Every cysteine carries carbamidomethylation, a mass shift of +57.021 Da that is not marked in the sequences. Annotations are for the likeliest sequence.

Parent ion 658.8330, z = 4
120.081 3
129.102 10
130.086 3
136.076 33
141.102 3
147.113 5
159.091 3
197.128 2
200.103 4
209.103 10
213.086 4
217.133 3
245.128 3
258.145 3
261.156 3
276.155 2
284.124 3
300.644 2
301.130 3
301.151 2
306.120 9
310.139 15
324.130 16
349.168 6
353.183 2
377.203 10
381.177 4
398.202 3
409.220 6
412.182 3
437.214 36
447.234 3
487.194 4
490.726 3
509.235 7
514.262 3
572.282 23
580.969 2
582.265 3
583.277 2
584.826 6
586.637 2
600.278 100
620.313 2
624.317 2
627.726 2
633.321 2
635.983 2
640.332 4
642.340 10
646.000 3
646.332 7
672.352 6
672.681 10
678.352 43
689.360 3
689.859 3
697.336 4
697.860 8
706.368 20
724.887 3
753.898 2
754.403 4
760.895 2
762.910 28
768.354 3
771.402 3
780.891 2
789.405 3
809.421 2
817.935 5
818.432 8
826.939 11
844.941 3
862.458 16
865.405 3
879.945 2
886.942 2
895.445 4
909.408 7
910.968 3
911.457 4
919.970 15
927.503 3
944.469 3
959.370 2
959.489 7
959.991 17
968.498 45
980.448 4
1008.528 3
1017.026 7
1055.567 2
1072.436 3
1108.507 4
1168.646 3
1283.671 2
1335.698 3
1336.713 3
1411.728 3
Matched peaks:
| m/z | ion |
|---|---|
| 147.11 | y1 +K |
| 276.16 | y2 +E |
| 377.20 | y3 +T |
| 514.26 | y4 +H |
| 301.15 | y5^2 +S |
| 771.40 | y7 +AV |
| 927.50 | y8 +R |
| 1055.57 | y9 +Q |
| 1168.65 | y10 +I |
| 584.83 | y10^2 |
| 1283.67 | y11 +D |
| 642.34 | y11^2 |
| 1411.73 | y12 +Q |
| 706.37 | y12^2 |
| 762.91 | y13^2 +L |
| 826.94 | y14^2 +Q |
| 862.46 | y15^2 +A |
| 919.97 | y16^2 +D |
| 968.50 | y17^2 +P |
| 646.00 | y17^3 |
| 1017.03 | y18^2 +P |
| 678.35 | y18^3 |
| 209.10 | b2 +HA |
| 324.13 | b3 +D |
| 437.21 | b4 +I |
| 600.28 | b5 +Y |
| 300.64 | b5^2 |
| 697.34 | b6 +P |
| 349.17 | b6^2 |
| 909.41 | b8 +PD |
| 980.45 | b9 +A |
| 490.73 | b9^2 |
| 1108.51 | b10 +Q |
| 129.10 | y1-18 |
| 130.09 | y1-17 |
| 258.15 | y2-18 |
| 697.86 | y12-17^2 |
| 753.90 | y13-18^2 |
| 754.40 | y13-17^2 |
| 817.94 | y14-18^2 |
| 818.43 | y14-17^2 |
| 910.97 | y16-18^2 |
| 911.46 | y16-17^2 |
| 959.49 | y17-18^2 |
| 959.99 | y17-17^2 |
| 306.12 | b3-18 |
| 582.27 | b5-18 |
| 409.22 | a4 |
| 572.28 | a5 |
| 200.10 | int. AQ |
| 213.09 | int. PD |
| 284.12 | int. PDA |
| 310.14 | int. PPD |
| 381.18 | int. PPDA |
| 412.18 | int. PDAQ |
| 509.24 | int. PPDAQ |
| 136.08 | Y immonium |
Possible sequences: {"HADIYPPDAQLQDIQRAVSHTEK": "99%"}
Modified residues: none
Molecular formula: C114H178N34O38
Precursor mass error: -0.5 ppm
Matched intensity: 83%
Species: Trichoplusia ni
Order taken from the database: H1-A2, A17-V18

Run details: Organism: Trichoplusia ni. Recorded for this sample: strain: High Five cells; material: purified recombinant human UBR4/KCMF1/CALM1 complex with copurified insect proteins; extract: HisTrap affinity and size-exclusion purification. Proteins were subjected to digestion with trypsin. Acquisition: HCD on Orbitrap Exploris 480.